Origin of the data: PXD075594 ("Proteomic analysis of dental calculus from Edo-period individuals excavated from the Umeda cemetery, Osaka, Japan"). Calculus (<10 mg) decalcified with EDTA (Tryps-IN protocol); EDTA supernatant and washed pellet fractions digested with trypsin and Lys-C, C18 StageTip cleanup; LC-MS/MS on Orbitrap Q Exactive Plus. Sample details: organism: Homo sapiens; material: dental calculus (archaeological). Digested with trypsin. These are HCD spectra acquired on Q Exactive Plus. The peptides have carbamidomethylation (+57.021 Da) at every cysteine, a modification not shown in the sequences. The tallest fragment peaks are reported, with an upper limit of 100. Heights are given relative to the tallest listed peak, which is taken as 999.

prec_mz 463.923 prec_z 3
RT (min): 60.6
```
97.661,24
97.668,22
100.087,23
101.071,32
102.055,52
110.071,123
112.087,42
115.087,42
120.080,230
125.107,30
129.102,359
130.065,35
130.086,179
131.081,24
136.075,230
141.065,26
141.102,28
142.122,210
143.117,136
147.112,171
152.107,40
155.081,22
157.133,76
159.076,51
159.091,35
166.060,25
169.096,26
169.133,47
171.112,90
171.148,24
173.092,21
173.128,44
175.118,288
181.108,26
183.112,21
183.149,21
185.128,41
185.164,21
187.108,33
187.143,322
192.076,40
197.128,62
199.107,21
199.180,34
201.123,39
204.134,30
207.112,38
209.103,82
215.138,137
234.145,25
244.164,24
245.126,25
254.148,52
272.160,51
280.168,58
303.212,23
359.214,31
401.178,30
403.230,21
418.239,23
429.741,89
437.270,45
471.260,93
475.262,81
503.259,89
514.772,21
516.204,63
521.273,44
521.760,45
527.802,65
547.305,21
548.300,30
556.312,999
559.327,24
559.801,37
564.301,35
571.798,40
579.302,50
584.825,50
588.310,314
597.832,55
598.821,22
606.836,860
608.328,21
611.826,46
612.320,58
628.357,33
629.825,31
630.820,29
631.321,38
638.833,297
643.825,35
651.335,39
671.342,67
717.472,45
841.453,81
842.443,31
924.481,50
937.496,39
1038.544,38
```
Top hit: ITGLM[+15.9949]GIERVER
How sure: 99%
Modifications: oxidation on M5; Molecular formula: C58H104N18O19S; Monoisotopic mass: 1388.7446 Da; Intensity explained: 51%; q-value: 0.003; Order not fixed by the main ion series: G6-E8, V10-E11
Interpreted peaks: 175.118 -> y1 | 403.230 -> y3 | 559.327 -> y4 | 280.168 -> y4++ | 429.741 -> y7++ | 503.259 -> y8++ | 559.801 -> y9++ | 588.310 -> y10++ | 638.833 -> y11++ | 215.138 -> b2 | 272.160 -> b3 | 671.342 -> y5-NH3 | 841.453 -> y7-NH3 | 471.260 -> y8-CH4SO++ | 527.802 -> y9-CH4SO++ | 556.312 -> y10-CH4SO++ | 579.302 -> y10-H2O++ | 606.836 -> y11-CH4SO++ | 629.825 -> y11-H2O++ | 197.128 -> b2-H2O | 254.148 -> b3-H2O | 187.143 -> a2 | 244.164 -> a3 | 102.055 -> immonium E | 112.087 -> immonium R-NH3